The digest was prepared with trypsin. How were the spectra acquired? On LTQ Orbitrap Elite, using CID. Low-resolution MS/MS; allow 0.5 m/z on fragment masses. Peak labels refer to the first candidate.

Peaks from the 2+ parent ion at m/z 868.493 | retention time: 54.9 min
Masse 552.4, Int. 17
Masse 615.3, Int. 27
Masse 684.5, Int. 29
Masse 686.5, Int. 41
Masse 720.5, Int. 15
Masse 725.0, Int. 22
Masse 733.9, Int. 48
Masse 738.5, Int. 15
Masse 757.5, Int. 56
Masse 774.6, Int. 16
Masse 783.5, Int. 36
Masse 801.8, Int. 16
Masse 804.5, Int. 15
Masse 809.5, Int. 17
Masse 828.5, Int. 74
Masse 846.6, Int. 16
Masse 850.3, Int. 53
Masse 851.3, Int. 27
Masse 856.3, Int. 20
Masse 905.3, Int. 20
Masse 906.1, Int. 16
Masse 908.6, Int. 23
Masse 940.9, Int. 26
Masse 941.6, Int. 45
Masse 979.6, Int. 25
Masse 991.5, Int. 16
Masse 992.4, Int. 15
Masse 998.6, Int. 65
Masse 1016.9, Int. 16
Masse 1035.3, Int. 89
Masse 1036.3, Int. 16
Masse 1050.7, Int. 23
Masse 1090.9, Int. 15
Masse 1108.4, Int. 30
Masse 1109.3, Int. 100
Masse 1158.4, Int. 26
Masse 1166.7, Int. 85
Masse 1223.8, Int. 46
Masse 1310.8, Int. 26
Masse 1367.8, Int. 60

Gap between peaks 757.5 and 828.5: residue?
Gap: 71.0 | Match: alanine (A) | Residue mass: 71.0

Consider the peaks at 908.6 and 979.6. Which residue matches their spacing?
Gap 71.0: alanine (A), residue mass 71.0.

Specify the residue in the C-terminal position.
Residue: arginine (R).

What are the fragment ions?
y5 at 615.3, y6 +A at 686.5, y7 +A at 757.5, y8 +A at 828.5, y9 +L at 941.6, y10 +G at 998.6, y12 +PA at 1166.7, y13 +G at 1223.8, y14 +S at 1310.8, y15 +G at 1367.8, y15^2 at 684.5, y16^2 +V at 733.9, y17^2 +V at 783.5, b9 at 738.5, b11 +GL at 908.6, b12 +A at 979.6, b13 +A at 1050.7, y16-18^2 at 725.0, y17-18^2 at 774.6, b7-18 at 552.4, b9-18 at 720.5

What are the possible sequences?
1. VAVVGSGPAGLAAAQQLAR (confidence 0.99)

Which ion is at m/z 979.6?
The peak at m/z 979.6 is the ion b12, which here means the first 12 residues (VAVVGSGPAGLA), charge 1+.

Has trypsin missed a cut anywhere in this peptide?
No.

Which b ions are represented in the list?
b9, b11, b12 and b13.

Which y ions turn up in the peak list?
y5, y6, y7, y8, y9, y10, y12, y13, y14, y15, y16 and y17.